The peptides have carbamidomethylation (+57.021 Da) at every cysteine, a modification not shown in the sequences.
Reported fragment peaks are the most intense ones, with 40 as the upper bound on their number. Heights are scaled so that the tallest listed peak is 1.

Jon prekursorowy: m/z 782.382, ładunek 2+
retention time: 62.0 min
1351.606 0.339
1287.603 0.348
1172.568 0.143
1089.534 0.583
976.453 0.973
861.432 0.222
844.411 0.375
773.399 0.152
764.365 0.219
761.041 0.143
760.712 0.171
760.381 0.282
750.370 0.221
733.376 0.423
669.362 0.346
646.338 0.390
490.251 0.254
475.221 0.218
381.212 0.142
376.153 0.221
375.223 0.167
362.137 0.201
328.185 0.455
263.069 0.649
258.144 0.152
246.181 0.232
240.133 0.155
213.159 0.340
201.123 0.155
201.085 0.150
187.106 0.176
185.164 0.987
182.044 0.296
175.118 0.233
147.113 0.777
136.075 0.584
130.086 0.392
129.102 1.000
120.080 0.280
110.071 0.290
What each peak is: 147.113 y1, 246.181 y2, 375.223 y3, 490.251 y4, 646.338 y6, 733.376 y7, 861.432 y8, 976.453 y9, 1089.534 y10, 1351.606 y12, 213.159 b2, 328.185 b3, 475.221 b4, 129.102 y1-H2O, 130.086 y1-NH3, 844.411 y8-NH3, 1287.603 y12-CH4SO, 185.164 a2, 263.069 int. DM[+15.9949], 362.137 int. VDM[+15.9949], 376.153 int. DM[+15.9949]I
Peptide: LVDM[+15.9949]IDQSGVDEVK 99%
Modifications: oxidation on M4 | Theoretical neutral mass: 1562.7498 Da | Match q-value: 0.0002 | Neutral mass: 1562.749 Da

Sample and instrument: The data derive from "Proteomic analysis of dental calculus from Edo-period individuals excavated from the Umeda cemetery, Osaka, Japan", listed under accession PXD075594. Calculus (<10 mg) decalcified with EDTA (Tryps-IN protocol); EDTA supernatant and washed pellet fractions digested with trypsin and Lys-C, C18 StageTip cleanup; LC-MS/MS on Orbitrap Q Exactive Plus. Experimental condition: organism: Homo sapiens; material: dental calculus (archaeological). Digest: trypsin. The spectra come from Q Exactive Plus, and fragmentation was by HCD.